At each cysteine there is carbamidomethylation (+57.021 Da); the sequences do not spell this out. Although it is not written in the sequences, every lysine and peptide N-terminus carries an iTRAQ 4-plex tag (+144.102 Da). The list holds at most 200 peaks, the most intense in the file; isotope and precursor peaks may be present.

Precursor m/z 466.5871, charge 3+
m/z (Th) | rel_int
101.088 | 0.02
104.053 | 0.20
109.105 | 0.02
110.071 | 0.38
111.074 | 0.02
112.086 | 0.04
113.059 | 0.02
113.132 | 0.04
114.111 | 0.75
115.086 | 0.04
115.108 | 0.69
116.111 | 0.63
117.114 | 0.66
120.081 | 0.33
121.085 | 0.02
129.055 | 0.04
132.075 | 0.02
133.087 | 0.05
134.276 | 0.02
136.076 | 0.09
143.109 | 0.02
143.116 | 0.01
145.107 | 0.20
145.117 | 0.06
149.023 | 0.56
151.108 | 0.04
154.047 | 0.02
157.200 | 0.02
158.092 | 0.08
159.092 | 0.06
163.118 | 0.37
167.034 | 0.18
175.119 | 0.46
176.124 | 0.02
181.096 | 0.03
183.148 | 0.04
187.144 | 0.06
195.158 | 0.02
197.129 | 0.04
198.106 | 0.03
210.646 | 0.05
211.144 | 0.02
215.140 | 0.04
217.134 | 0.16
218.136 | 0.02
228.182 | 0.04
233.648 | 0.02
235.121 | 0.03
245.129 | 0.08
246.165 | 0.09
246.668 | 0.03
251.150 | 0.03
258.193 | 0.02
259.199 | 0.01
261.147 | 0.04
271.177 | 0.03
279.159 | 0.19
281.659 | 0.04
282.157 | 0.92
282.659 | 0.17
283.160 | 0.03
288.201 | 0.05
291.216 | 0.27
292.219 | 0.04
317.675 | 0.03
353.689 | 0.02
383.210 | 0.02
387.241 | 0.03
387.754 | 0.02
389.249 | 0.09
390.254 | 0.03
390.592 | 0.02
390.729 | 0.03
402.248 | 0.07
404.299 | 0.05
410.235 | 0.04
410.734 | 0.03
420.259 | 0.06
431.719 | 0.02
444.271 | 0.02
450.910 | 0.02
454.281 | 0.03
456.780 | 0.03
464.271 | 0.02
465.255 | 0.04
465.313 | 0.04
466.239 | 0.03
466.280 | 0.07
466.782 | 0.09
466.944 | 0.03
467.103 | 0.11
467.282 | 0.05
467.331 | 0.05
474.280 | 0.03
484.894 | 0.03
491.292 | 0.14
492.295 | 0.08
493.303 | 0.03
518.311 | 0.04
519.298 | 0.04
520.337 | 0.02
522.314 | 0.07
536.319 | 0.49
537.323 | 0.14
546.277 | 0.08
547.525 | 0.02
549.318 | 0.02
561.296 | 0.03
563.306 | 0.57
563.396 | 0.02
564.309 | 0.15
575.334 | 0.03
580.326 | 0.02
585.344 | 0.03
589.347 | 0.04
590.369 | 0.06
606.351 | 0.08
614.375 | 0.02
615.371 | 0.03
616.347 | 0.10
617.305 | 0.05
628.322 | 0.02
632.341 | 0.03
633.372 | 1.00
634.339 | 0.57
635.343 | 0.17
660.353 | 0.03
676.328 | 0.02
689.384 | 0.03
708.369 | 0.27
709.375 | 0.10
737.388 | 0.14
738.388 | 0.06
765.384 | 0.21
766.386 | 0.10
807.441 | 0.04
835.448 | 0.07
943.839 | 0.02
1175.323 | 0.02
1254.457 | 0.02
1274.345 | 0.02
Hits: {"RFDAMPFTLR": "99%"}
Modified residues: only the fixed ones
Elemental formula: C61[13C]3H100N17[15N]O15S
Mass error: -0.9 ppm
Share of listed intensity explained: 63%
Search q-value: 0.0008
Stretches of unproven order: F2-D3
Assignments: 104.05 [immonium M] | 112.09 [immonium R-NH3] | 114.11 [tag reporter] | 115.11 [tag reporter] | 116.11 [tag reporter] | 117.11 [tag reporter] | 120.08 [immonium F] | 121.09 [immonium F 13C] | 151.11 [b1^2] | 158.09 [y1-NH3] | 175.12 [y1] | 176.12 [y1 13C] | 187.14 [internal-TL-CO] | 197.13 [internal-TL-H2O] | 215.14 [internal-TL] | 217.13 [internal-PF-CO] | 218.14 [internal-PF-CO 13C] | 245.13 [internal-PF] | 271.18 [y2-NH3] | 282.16 [b3^2] | 282.66 [b3^2 13C] | 283.16 [b3^2 13C2] | 288.20 [y2] | 317.68 [b4^2] | 389.25 [y3] | 390.25 [y3 13C] | 431.72 [b6^2] | 518.31 [y4-H2O] | 519.30 [y4-NH3] | 536.32 [y4] | 537.32 [y4 13C] | 546.28 [b3-NH3] | 563.31 [b3] | 564.31 [b3 13C] | 606.35 [a4] | 616.35 [y5-NH3] | 633.37 [y5] | 634.34 [b4] | 635.34 [b4 13C] | 737.39 [a5] | 738.39 [a5 13C] | 765.38 [b5] | 766.39 [b5 13C] | 835.45 [y7]

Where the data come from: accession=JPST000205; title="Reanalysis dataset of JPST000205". Species of origin: Homo sapiens. Conditions of this sample: strain: HCT116; material: cells; health: colorectal cancer; itraq mix: metastatic clone (116, 117) vs non-metastatic parent clone (114, 115). Digestion: trypsin. Spectrometer: LTQ Orbitrap Velos.